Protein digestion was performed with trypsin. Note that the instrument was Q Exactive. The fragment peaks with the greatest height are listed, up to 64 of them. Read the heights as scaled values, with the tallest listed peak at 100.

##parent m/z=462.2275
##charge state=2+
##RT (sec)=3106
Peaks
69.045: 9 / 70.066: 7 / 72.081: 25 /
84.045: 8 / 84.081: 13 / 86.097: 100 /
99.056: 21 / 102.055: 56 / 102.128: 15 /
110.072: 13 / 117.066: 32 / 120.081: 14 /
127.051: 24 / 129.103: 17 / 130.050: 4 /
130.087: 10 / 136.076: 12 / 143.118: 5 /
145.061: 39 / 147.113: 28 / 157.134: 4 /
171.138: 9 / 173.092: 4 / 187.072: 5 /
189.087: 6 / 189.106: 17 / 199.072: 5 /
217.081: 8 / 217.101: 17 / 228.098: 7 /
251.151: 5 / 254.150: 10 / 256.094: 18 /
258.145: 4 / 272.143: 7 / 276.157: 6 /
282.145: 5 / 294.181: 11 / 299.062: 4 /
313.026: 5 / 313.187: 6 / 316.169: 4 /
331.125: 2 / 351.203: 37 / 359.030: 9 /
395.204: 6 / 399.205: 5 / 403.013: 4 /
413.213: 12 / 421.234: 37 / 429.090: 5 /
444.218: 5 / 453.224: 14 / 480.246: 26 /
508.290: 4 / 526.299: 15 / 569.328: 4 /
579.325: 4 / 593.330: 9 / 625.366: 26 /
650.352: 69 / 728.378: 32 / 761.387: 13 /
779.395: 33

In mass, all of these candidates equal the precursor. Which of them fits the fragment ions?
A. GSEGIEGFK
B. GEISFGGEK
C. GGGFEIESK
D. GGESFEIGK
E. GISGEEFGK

Choice A, GSEGIEGFK.

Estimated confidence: high, 99%
Peak assignments:
E-H2O immonium: 84.045
K-NH3 immonium: 84.081
L/I immonium: 86.097
E immonium: 102.055
a2: 117.066
F immonium: 120.081
b2-H2O: 127.051
y1-H2O: 129.103
y1-NH3: 130.087
b2: 145.061
y1: 147.113
int. EG: 187.072
int. SE-CO: 189.087
int. SE-H2O: 199.072
int. SE: 217.081
b3-H2O: 256.094
y2: 294.181
b4: 331.125
y3: 351.203
precursor-H2O++: 453.224
y4: 480.246
y5: 593.330
y6: 650.352
y7-H2O: 761.387
y7: 779.395